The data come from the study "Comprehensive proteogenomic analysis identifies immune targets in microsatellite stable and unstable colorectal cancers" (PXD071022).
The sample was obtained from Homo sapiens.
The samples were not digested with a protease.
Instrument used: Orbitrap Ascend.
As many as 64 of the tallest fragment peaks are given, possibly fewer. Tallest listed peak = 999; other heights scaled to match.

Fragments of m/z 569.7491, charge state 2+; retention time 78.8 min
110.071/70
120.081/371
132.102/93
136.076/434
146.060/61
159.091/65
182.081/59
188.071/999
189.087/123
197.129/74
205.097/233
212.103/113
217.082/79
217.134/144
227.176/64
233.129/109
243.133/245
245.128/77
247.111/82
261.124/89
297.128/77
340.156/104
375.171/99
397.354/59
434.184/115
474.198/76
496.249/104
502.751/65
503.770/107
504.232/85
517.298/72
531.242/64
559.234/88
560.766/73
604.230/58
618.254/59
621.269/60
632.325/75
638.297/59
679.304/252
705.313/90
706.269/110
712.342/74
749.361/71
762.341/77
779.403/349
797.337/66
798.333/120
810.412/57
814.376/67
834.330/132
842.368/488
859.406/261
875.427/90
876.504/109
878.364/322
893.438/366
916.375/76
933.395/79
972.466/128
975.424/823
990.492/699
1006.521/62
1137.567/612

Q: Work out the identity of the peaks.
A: 110.071 [imm H], 120.081 [imm F], 136.076 [imm Y], 233.129 [a(2)], 261.124 [b(2)], 297.128 [y(2)], 434.184 [y(3)], 679.304 [int PSEVEH], 705.313 [b(6)], 814.376 [a(7)], 842.368 [b(7)], 878.364 [y(7)], 975.424 [y(8)]

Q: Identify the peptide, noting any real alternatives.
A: YPSEVEHMF, probability 0.95
Likely also present: FPNFDKQEL, charge 2, m/z 569.28; its peaks: 132.102 [y(1)], 245.128 [b(2)], 517.298 [y(4)], 621.269 [b(5)], 632.325 [y(5)], 749.361 [b(6)], 893.438 [y(7)], 990.492 [y(8)]